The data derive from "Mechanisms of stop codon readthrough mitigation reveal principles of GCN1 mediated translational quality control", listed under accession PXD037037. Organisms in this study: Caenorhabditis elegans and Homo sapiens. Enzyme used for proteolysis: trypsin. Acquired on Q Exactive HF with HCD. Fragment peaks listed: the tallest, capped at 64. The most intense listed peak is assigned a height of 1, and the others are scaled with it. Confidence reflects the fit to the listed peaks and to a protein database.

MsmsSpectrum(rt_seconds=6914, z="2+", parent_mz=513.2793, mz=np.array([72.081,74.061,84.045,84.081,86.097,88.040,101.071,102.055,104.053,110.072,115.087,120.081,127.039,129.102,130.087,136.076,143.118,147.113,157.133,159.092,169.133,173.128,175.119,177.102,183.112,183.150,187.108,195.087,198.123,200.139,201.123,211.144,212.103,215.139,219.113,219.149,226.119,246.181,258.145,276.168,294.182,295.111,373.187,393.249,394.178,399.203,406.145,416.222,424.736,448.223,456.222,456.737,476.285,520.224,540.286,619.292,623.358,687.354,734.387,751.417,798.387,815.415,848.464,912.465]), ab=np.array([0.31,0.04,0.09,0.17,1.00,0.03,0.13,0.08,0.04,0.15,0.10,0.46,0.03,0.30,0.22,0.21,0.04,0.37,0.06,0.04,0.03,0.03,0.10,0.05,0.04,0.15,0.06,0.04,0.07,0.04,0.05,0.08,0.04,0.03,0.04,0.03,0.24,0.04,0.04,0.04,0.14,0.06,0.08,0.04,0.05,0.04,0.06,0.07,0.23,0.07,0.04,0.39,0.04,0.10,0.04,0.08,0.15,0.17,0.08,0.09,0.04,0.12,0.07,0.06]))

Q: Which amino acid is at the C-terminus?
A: Lysine [K].

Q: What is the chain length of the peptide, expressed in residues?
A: The peptide is 8 residues long.

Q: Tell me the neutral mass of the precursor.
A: It is 1024.544 Da, since (m/z − 1.00728) × 2 gives that value.

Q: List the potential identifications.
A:
#1 LPQFM(+15.99)VFK	almost certain

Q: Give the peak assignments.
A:
86.097  imm. L/I
120.081  imm. F
456.737  y7^2
147.113  y1
72.081  imm. V
129.102  y1-H2O
226.119  internal PQ
424.736  y7-CH4SO^2
130.087  y1-NH3
687.354  y5
84.081  imm. K-NH3
623.358  y5-CH4SO
183.150  a2
294.182  y2
101.071  imm. Q
815.415  y6
520.224  internal PQFM(+15.99)
751.417  y6-CH4SO
84.045  imm. Q-NH3
211.144  b2
619.292  internal PQFM(+15.99)V
373.187  internal PQF
448.223  y7-NH3^2
198.123  internal PQ-CO
848.464  y7-CH4SO
912.465  y7
295.111  internal FM(+15.99)
394.178  internal FM(+15.99)V
393.249  y3
104.053  imm. M
798.387  y6-NH3
540.286  y4
476.285  y4-CH4SO

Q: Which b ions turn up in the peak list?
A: b2.

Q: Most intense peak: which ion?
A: That peak, m/z 86.097, is imm. L/I: the immonium ion of leucine or isoleucine.

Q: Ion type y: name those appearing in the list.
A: y1, y2, y3, y4, y5, y6 and y7.